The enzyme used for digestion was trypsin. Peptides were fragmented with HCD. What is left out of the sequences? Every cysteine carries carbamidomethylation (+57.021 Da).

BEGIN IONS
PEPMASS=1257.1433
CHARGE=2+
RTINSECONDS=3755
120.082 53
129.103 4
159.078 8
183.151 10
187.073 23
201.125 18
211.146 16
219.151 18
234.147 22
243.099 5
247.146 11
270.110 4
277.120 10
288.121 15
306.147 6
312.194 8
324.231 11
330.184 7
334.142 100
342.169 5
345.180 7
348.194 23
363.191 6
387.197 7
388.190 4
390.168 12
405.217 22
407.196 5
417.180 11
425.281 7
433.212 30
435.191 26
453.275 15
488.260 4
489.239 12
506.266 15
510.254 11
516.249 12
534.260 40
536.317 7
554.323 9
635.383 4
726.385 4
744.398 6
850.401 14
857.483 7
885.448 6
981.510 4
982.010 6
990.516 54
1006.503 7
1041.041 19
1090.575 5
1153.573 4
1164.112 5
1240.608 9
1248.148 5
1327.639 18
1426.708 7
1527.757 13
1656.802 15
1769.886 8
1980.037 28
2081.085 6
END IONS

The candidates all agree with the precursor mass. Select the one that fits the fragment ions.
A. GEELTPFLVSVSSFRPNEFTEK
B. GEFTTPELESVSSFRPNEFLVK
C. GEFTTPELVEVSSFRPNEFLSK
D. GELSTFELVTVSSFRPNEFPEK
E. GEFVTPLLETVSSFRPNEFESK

Option: E; peptide: GEFVTPLLETVSSFRPNEFESK. b and y ion matches: 3 for A, 6 for B, 6 for C, 2 for D and 24 for E.

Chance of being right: 99%
Fragment matches:
334.142: b3
990.516: y17²⁺
120.082: Imm-F
534.260: b5
433.212: b4
1980.037: y17
187.073: b2
348.194: internal FVT
234.147: y2
405.217: a4
1041.041: y18²⁺
1327.639: y11
201.125: internal VT
219.151: internal FV-CO
211.146: internal PL
1656.802: y14
453.275: internal PLLE
506.266: a5
850.401: y7
1527.757: y13
516.249: b5-H2O
247.146: internal FV
324.231: internal PLL
277.120: internal EF
183.151: internal PL-CO
554.323: internal PLLET
1240.608: y10
1769.886: y15
312.194: internal TPL
159.078: a2
857.483: b8
345.180: y3-H2O
330.184: internal FVT-H2O
1426.708: y12
1006.503: y8
425.281: internal TPLL
744.398: b7
982.010: y17-NH3²⁺
363.191: y3
2081.085: y18
885.448: y15²⁺
306.147: a3
1248.148: parent-H2O²⁺
1090.575: y19²⁺
1164.112: y20²⁺
981.510: y17-H2O²⁺
1153.573: y9
129.103: y1-H2O
726.385: b7-H2O